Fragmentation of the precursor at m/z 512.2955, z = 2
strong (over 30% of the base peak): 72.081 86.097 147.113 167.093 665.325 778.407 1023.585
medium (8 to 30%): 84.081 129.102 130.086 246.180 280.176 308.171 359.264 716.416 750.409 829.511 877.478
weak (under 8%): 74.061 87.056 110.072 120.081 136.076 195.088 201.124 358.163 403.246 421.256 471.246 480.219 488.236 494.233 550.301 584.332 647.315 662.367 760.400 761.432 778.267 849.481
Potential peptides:
* H(cam)LLEDLVK: 60%
* (cam)-HLLEDLVK: 30%
Same sequence; the site is what is uncertain.
Assigned peaks (top candidate):
y1+: 147.113
y2+: 246.180
y3+: 359.264
y6+: 716.416
y7+: 829.511
b2+: 308.171
b3+: 421.256
b4+: 550.301
b5+: 665.325
b6+: 778.407
b7+: 877.478
y1-H2O+: 129.102
y1-NH3+: 130.086
b3-H2O+: 403.246
b5-H2O+: 647.315
b6-H2O+: 760.400
a1+: 167.093
a2+: 280.176
a6+: 750.409
a7+: 849.481
precursor+: 1023.585
internal LED: 358.163
internal LLED: 471.246
imm. V: 72.081
imm. K-NH3: 84.081
imm. L/I: 86.097
imm. H: 110.072

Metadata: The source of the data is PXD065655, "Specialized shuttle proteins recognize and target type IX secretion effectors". The sample derives from Flavobacterium johnsoniae. Conditions of this sample: strain: CJ1827 (streptomycin-resistant derivative of ATCC 17061); material: cell lysate; medium: Casitone Yeast Extract (CYE); extract: anti-GFP co-immunoprecipitation after DSSO cross-linking. The protein sample was treated with trypsin for digestion. Spectra were acquired on Q Exactive Plus. Multiply charged fragments may be listed at their singly charged m/z, since the data were charge-deconvoluted.